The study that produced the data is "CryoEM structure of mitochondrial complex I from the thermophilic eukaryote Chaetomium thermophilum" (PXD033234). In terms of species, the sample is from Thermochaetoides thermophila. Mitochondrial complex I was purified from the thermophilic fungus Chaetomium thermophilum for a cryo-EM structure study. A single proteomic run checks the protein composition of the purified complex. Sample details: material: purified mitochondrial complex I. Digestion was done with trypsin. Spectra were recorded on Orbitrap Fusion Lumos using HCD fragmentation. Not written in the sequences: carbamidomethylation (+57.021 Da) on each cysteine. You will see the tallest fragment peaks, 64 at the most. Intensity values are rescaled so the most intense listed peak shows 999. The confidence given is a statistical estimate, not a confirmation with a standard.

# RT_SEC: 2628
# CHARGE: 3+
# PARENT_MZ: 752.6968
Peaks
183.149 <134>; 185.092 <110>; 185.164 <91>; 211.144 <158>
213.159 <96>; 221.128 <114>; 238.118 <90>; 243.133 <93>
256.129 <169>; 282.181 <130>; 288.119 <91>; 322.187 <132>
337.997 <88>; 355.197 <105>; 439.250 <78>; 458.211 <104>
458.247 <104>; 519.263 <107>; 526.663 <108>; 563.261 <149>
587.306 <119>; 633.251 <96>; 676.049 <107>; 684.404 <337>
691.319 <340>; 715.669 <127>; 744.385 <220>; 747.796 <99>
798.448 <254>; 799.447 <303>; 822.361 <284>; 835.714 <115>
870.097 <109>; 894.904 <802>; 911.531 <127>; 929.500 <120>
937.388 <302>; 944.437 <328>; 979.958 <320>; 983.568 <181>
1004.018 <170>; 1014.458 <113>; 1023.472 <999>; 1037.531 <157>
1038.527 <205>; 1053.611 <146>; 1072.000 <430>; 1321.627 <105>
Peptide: not identified
Measured neutral mass: 2255.069 Da